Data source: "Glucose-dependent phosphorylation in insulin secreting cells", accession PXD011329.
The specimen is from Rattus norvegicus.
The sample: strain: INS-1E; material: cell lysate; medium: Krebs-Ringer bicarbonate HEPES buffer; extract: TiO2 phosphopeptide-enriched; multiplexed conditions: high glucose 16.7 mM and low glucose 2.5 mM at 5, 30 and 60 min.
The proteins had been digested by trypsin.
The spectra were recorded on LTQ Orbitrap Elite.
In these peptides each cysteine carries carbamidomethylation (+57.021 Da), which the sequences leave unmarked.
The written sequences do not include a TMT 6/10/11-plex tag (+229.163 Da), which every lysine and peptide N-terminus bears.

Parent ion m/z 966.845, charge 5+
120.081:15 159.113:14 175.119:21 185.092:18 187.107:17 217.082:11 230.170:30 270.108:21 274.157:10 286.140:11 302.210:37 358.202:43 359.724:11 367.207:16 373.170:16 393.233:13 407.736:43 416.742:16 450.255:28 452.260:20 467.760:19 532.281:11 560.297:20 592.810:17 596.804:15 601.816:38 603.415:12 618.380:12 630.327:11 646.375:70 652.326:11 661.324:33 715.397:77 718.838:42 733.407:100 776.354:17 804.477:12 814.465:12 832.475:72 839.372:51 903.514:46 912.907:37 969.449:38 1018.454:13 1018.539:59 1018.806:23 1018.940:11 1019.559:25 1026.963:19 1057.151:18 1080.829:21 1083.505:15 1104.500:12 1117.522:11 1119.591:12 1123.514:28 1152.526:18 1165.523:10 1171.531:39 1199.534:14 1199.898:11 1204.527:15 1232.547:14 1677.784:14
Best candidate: YGPVSVADTTGSGAADAKDDDDIDLFGS(+79.97)DDEEESEDAKR 0.99
Formula: C190[13C]12H313N47[15N]3O84P; Calculated mass: 4829.1809 Da; Matched intensity: 63%; Cleavages seen: 17 of 38; Organism: Rattus norvegicus
Annotated peaks: 120.08: immonium F, 159.11: internal VS-CO, 175.12: y1, 187.11: internal VS, 217.08: internal DT, 230.17: cleaved tag, 286.14: internal VAD, 302.21: y3^2+, 359.72: y4^2+, 373.17: internal SVAD, 393.23: b1, 450.26: b2, 467.76: y6^2+, 532.28: y7^2+, 596.80: y8^2+, 603.42: y3, 618.38: a4, 646.38: b4, 661.32: y9^2+, 715.40: b5-H2O, 718.84: y10^2+, 733.41: b5, 776.35: y11^2+, 804.48: a6, 814.47: b6-H2O, 832.48: b6, 839.37: y13-H3PO4^2+, 903.51: b7, 912.91: y14-H3PO4^2+, 969.45: y15-H3PO4^2+, 1018.54: b8, 1026.96: y16-H3PO4^2+, 1083.51: y17-H3PO4^2+, 1119.59: b9